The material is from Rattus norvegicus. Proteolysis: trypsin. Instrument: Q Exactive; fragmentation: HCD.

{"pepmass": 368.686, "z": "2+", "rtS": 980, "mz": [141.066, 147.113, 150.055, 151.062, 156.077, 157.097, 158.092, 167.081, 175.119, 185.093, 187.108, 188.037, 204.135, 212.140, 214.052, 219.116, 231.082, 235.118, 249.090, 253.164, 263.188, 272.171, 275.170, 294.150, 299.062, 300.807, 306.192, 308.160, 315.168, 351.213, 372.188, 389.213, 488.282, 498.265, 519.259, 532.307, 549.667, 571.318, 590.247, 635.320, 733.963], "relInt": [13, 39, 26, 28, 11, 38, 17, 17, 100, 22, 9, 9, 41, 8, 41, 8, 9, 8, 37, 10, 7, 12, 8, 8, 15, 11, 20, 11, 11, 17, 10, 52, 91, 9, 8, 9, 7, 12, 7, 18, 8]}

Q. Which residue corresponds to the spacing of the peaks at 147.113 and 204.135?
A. The residue matching the gap of 57.022 is glycine (G), residue mass 57.021.

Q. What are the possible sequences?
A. TM[+15.9949]VGQGK - firm, 99%

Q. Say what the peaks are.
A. [(147.113, "y1"), (185.093, "b2-CH4SO"), (187.108, "y2-NH3"), (204.135, "y2"), (231.082, "b2-H2O"), (249.090, "b2"), (315.168, "y3-NH3"), (372.188, "y4-NH3"), (389.213, "y4"), (488.282, "y5"), (571.318, "y6-CH4SO"), (635.320, "y6")]